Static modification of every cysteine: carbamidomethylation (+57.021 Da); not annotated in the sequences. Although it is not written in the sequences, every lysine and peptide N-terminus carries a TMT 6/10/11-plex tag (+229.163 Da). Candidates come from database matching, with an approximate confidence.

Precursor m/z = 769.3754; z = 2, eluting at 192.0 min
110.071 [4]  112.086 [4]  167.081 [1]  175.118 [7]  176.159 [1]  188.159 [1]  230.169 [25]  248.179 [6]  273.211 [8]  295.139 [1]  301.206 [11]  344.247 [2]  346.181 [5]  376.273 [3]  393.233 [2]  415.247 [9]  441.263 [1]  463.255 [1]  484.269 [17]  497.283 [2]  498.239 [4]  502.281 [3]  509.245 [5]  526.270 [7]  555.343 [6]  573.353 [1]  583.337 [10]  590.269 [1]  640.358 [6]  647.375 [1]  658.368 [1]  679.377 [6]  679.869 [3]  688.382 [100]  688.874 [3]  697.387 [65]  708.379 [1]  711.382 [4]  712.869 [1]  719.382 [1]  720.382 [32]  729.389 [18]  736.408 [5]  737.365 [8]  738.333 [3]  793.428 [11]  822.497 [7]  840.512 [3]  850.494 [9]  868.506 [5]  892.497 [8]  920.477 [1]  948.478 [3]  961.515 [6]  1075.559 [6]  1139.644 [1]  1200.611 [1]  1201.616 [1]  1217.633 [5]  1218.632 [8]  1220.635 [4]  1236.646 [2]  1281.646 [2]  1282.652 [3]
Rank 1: ANS[Phospho]VGPLPM[Oxidation]GGGR (near certain, 99%)
Theoretical neutral mass: 1536.7323 Da; Mass error: +2.6 ppm; Share of listed intensity explained: 38%; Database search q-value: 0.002; Protein match: Uncharacterized protein (CHLRE_12g522200v5, A0A2K3D479); Location: 1021-1033; Observed mass: 1536.736 Da; Stretches of unproven order: S3-G5, P6-L7, P8-M9
Peak assignments: 720.382 precursor-H3PO4++ | 230.169 cleaved tag | 484.269 b3-H3PO4 | 793.428 y9-CH4SO | 301.206 b1 | 583.337 b4-H3PO4 | 850.494 b7-H3PO4 | 415.247 b2 | 273.211 a1 | 737.365 precursor-CH4SO++ | 892.497 y10-CH4SO | 175.118 y1 | 526.270 y6-CH4SO | 640.358 b5-H3PO4 | 736.408 y8-CH4SO | 346.181 y4 | 112.086 imm R-NH3 | 948.478 b7 | 738.333 b5 | 920.477 a7 | 590.269 y6

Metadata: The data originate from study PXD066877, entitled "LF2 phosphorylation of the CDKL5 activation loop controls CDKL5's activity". Derived from Chlamydomonas reinhardtii. Experimental condition: method: TMT 6-plex, Q Exactive Plus. Peptides were produced with trypsin as the protease. The method of fragmentation was HCD.